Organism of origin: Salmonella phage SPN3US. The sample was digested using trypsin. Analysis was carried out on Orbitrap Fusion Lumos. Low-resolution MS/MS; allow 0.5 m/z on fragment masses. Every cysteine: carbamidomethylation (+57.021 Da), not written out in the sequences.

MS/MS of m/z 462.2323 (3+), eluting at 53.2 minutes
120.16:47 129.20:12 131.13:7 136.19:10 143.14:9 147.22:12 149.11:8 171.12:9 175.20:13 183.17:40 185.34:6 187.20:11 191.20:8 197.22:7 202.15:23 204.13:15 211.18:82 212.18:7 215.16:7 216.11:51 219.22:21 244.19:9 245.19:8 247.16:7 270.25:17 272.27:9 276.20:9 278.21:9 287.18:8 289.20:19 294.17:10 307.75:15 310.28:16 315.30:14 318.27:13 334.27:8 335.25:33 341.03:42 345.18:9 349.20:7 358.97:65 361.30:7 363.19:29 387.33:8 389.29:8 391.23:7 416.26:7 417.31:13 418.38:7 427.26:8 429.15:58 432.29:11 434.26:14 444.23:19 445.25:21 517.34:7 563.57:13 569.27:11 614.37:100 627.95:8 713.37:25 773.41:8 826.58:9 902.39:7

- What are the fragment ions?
  y1 +R	175.20
y2 +P	272.27
y3 +C	432.29
y4 +H	569.27
y5++ +F	358.97
y6 +G	773.41
y6++	387.33
y7 +E	902.39
b6++	335.25
imm F	120.16

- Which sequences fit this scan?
  IQQLEGFHCPR
Conf.: 99%

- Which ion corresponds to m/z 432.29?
  The signal at m/z 432.29 is annotated y3: the last 3 residues (CPR), charge 1+.

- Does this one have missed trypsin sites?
  No, none.